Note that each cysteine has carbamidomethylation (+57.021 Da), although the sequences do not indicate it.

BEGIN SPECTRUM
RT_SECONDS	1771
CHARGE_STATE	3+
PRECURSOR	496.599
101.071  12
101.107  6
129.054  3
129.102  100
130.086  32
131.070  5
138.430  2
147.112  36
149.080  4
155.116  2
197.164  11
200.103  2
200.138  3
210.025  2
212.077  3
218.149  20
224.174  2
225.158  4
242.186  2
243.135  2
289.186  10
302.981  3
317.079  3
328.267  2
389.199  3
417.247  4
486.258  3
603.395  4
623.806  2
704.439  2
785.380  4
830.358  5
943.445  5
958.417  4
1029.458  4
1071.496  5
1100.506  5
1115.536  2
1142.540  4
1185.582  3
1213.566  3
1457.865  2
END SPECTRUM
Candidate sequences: {"KLEDDRNSLQAAK": 0.99}
Molecular formula: C61H106N20O23
Calculated monoisotopic mass: 1486.7740 Da
Share of listed intensity explained: 71%
Bond coverage: 6 of 12
From protein: Transport and Golgi organization protein 1 homolog (MIA3, Q5JRA6)
Position in protein: 1494-1506
Species: Homo sapiens
Precursor neutral mass: 1486.775 Da
Peak identities:
147.112 → y1
218.149 → y2
289.186 → y3
417.247 → y4
623.806 → y11++
242.186 → b2
486.258 → b4
129.102 → y1-H2O
130.086 → y1-NH3
200.138 → y2-H2O
224.174 → b2-H2O
225.158 → b2-NH3
101.107 → a1
101.071 → immonium Q

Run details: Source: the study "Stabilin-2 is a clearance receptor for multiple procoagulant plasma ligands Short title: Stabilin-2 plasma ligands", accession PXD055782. Species of origin: Homo sapiens. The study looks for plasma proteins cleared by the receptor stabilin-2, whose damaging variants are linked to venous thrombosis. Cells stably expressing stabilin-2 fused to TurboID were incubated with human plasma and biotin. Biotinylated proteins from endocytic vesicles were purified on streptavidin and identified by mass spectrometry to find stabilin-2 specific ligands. Experimental condition: material: cultured cells incubated with human plasma; treatment: human plasma and biotin (TurboID proximity labeling); extract: streptavidin pull-down of biotinylated proteins. Protease for the digest: trypsin. Note that the data were acquired on Q Exactive with HCD fragmentation.